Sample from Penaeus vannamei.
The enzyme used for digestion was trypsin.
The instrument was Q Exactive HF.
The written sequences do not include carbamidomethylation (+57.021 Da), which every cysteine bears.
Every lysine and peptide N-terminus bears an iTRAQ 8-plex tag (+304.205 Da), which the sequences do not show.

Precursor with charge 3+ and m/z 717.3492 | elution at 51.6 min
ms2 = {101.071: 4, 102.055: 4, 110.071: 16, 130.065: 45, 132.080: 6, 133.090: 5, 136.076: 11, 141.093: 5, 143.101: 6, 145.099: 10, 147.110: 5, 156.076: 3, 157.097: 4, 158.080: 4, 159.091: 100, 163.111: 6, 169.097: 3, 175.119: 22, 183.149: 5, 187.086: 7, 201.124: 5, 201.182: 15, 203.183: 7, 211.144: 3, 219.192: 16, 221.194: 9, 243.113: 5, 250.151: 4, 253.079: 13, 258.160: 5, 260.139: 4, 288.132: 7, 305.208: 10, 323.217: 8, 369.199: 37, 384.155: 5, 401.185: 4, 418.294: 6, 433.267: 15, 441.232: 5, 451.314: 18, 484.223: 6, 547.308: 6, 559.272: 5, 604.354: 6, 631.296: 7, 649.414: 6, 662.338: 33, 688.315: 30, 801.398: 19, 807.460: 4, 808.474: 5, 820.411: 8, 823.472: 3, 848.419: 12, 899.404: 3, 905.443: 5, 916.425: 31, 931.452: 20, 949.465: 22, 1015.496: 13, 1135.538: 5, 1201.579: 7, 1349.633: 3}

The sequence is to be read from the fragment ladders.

The precursor has m/z 717.3492 and charge 3+, which gives a neutral mass of 2149.026 Da.

The y series goes from the C-terminus, and its starting value is water plus a proton (19.018):
y1 175.119: +156.101 = R
y3 369.199: +194.080 = a gap that fits G + H (order open)
y4 484.223: +115.024 = D
y5 631.296: +147.073 = F
y6 688.315: +57.019 = G
y7 801.398: +113.083 = L/I
y8 916.425: +115.027 = D
y9 1015.496: +99.071 = V
y10 1201.579: +186.083 = W
Whole peptide (MH+) minus the last y ion: 948.45 = a gap (residues unknown)

b fragments, read from the N-terminus, starting with one proton (1.007):
b1 433.267: +432.260 = Q with the terminal +304.21
b2 547.308: +114.041 = N
b3 662.338: +115.030 = D
b4 848.419: +186.081 = W
b5 949.465: +101.046 = T
b6 1135.538: +186.073 = W
b8 1349.633: +214.095 = a gap that fits D + V (order open)

These steps get as far as QNDWTWVDLGFD<gap 194.080>R, leaving the gaps open. L = Leu or Ile.

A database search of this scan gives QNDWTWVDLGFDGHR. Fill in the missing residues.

- GH: calculated 194.080, observed 194.080
Whole peptide: calculated 2149.028 Da, measured 2149.026.

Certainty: 99%
Peaks accounted for:
ion	m/z
immonium Q	101.071
immonium H	110.071
immonium W	159.091
y1	175.119
int(WT-CO)	260.139
int(WT)	288.132
y3	369.199
b1	433.267
y4	484.223
b2	547.308
y5	631.296
b3	662.338
y6	688.315
y7	801.398
b4	848.419
y8-NH3	899.404
y8	916.425
b5-H2O	931.452
b5	949.465
y9	1015.496
b6	1135.538
y10	1201.579
b8	1349.633